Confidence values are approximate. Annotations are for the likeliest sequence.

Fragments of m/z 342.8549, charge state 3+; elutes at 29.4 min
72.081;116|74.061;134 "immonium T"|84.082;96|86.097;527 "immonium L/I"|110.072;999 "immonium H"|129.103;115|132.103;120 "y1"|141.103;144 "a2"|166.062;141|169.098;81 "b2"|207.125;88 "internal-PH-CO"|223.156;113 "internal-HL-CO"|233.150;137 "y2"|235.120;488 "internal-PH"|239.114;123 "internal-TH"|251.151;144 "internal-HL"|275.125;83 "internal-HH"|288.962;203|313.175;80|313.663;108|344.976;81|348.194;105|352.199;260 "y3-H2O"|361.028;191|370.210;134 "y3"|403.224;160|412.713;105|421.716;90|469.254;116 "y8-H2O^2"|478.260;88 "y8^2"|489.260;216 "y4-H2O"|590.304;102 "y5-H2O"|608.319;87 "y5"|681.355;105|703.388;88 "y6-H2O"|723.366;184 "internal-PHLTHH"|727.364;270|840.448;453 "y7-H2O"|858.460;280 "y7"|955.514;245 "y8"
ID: APHLTHHTL
Estimated probability: 0.99
Modified residues: none
Precursor mass error: +2.1 ppm
Matched intensity: 73%
Bonds covered: 6 of 8
Protein match: Queuine tRNA-ribosyltransferase accessory subunit 2 (QTRT2, Q9H974)
Precursor neutral mass: 1025.543 Da
Residues whose order the peaks leave open: H3-L4, T5-H6

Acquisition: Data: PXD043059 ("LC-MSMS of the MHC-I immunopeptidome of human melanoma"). The analysed material came from Homo sapiens. Sample details: extract: MHC class I immunoprecipitated peptides. Keep in mind that nobody digested this sample with a protease before measuring it. Instrument for these spectra: orbitrap.